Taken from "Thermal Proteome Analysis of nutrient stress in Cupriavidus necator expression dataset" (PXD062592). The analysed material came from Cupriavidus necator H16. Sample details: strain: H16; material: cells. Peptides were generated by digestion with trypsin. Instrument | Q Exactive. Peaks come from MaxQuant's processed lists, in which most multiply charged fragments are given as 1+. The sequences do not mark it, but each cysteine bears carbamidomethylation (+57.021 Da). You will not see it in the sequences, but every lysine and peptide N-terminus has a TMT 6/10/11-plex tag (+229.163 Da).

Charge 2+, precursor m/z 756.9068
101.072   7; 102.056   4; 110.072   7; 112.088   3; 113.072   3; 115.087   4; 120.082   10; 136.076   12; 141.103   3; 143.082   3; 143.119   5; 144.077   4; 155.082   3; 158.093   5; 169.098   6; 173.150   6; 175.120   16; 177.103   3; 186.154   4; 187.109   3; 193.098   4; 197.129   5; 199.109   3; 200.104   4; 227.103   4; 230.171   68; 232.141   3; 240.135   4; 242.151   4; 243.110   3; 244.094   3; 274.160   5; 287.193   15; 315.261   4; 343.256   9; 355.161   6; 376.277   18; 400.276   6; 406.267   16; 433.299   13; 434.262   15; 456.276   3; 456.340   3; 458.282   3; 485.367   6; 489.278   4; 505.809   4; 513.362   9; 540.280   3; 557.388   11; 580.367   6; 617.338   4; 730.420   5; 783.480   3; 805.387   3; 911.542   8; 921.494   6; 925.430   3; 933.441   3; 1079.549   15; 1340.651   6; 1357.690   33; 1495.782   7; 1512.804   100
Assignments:
- imm. Q, 101.07
- imm. F, 120.08
- whole tag, 230.17
- b1, 287.19
- y1, 376.28
- a2, 406.27
- y2, 433.30
- b2, 434.26
- y7++, 540.28
- y3, 580.37
- b5, 805.39
- b6, 933.44
- y7, 1079.55
- p, 1512.80
Likeliest peptide: GFPCNQFGK [secure, 99%]
Formula: C63[13C]8H107N15[15N]2O17S; Precursor error: +2.0 ppm; Matched intensity: 51%; Backbone bonds with an ion: 6 of 8; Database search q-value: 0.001; Protein: Glutathione peroxidase (H16_A3102, Q0K744); Location: 61-69; Protein's organism: Cupriavidus necator; Residues the ladder does not order: P3-N5